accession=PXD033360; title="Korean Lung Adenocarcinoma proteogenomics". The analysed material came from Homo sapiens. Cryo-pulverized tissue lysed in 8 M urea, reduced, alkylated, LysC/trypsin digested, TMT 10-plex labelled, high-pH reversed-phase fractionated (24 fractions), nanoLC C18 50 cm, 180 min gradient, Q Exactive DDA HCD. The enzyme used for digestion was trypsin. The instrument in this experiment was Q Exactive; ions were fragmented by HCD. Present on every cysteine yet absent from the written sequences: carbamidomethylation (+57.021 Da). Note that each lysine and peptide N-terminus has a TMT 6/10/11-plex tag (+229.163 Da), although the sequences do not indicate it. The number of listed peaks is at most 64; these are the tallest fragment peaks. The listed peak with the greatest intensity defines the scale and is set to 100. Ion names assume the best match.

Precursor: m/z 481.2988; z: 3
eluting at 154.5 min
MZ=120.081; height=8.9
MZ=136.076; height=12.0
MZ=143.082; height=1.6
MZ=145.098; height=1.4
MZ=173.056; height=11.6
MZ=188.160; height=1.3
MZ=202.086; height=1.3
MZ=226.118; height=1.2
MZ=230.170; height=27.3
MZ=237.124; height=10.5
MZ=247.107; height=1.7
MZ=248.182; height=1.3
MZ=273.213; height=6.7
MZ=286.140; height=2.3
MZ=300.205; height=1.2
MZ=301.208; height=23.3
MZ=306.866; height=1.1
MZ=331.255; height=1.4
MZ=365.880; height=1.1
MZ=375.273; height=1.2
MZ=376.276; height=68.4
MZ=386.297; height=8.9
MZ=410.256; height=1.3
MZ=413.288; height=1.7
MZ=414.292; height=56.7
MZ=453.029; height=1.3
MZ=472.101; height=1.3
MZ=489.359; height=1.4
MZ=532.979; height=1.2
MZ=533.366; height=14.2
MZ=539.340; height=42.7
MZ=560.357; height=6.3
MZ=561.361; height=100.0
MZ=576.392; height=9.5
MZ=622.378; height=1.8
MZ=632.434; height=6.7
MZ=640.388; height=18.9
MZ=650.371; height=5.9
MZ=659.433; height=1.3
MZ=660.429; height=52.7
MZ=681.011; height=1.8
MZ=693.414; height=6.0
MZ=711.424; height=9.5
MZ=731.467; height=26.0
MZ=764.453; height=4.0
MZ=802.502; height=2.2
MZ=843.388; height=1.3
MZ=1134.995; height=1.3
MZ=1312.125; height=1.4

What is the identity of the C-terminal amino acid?
It is lysine (K).

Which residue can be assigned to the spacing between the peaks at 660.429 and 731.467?
Subtraction gives 71.038, which matches the residue mass of alanine (A) (71.037).

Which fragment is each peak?
- 561.361: b3+
- 376.276: y1+
- 414.292: b2+
- 660.429: b4+
- 539.340: y2+
- 230.170: cleaved tag
- 731.467: b5+
- 301.208: b1+
- 640.388: y3+
- 533.366: a3+
- 136.076: imm(Y)
- 711.424: y4+
- 120.081: imm(F)
- 386.297: a2+
- 632.434: a4+
- 273.213: a1+
- 693.414: y4-H2O+
- 764.453: y5-H2O+
- 802.502: b6+
- 622.378: y3-H2O+
- 143.082: int(AA)

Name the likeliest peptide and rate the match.
- ALFVAATYK	0.99

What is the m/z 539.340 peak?
The peak at m/z 539.340 belongs to y2+, i.e. the last 2 residues (YK), charge 1+.

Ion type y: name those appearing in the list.
y1, y2, y3 and y4.

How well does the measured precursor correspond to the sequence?
The expected m/z is 481.2988, making the error 0.0 ppm.